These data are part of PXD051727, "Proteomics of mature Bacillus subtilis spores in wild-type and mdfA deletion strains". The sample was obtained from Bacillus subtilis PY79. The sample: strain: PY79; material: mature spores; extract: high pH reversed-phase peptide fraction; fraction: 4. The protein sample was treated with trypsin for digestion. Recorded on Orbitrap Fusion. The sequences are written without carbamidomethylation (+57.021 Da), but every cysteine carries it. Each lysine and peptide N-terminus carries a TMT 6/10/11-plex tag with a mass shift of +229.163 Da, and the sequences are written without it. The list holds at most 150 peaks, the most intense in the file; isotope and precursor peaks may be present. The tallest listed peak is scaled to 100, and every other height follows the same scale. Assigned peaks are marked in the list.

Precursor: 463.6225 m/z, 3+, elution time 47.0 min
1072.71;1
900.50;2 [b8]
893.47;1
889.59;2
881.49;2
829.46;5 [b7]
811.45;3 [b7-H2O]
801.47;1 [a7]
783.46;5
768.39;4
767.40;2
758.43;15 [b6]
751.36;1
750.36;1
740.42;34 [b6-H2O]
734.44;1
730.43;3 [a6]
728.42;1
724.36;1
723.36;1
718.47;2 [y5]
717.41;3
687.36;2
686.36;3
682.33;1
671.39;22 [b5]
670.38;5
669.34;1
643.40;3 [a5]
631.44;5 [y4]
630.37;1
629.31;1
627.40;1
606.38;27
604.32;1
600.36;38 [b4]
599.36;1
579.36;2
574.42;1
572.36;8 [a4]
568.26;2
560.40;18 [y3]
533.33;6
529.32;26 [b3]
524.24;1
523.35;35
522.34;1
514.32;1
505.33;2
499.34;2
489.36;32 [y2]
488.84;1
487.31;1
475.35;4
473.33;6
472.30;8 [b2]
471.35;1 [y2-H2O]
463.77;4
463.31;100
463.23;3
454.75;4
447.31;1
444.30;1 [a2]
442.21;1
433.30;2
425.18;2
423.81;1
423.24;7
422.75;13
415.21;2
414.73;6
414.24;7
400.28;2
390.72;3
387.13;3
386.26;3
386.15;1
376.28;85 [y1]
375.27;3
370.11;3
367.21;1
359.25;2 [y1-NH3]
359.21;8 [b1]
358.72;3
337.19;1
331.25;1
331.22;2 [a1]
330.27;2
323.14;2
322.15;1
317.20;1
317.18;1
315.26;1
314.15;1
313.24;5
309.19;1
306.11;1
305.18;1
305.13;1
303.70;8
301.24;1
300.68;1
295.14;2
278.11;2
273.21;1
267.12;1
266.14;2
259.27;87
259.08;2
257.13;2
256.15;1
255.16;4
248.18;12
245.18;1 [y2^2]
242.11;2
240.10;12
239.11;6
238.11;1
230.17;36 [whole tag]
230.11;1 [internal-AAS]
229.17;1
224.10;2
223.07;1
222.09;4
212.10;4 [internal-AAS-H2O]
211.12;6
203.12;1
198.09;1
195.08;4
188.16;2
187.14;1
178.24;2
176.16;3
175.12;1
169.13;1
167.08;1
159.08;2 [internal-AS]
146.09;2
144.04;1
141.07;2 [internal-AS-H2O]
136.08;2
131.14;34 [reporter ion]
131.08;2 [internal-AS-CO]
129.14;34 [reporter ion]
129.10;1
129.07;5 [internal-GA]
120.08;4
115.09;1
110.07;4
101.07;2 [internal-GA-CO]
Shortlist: {"EIGAASAALK": "99%"}
Modifications: only the fixed ones; Formula: C56[13C]8H111N13[15N]2O18; Bonds covered: 9 of 9; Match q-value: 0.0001; Taxon: Bacillus subtilis; Observed mass: 1387.846 Da; Order taken from the database: none